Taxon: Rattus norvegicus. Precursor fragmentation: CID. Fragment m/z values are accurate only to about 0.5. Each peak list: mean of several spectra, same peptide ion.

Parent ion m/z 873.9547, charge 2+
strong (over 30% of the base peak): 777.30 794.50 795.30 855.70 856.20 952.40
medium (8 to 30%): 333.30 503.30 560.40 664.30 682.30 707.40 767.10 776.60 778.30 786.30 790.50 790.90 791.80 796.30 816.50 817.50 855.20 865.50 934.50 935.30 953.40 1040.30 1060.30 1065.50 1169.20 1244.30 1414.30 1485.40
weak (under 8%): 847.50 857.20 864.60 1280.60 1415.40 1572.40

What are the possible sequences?
  Q(-17.03)IEINTISASFGGLASR: confident, 99%

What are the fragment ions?
- y10+, 952.40
- b7-H2O+, 777.30
- y8+, 794.50
- b9-H2O+ or y10-NH3+, 935.30
- y6+, 560.40
- y7+, 707.40
- y10-H2O+, 934.50
- b10+, 1040.30
- y5+, 503.30
- b12+, 1244.30
- b6+, 682.30
- y3+, 333.30
- b6-H2O+, 664.30
- y11+, 1065.50
- y13+, 1280.60
- y9-H2O+, 847.50

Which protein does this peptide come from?
Glutathione synthetase (Gss, P46413), residues 142 to 158.

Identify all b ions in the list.
b6, b10 and b12.

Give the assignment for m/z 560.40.
The signal at m/z 560.40 is annotated y6+: the last 6 residues (GGLASR), charge 1+.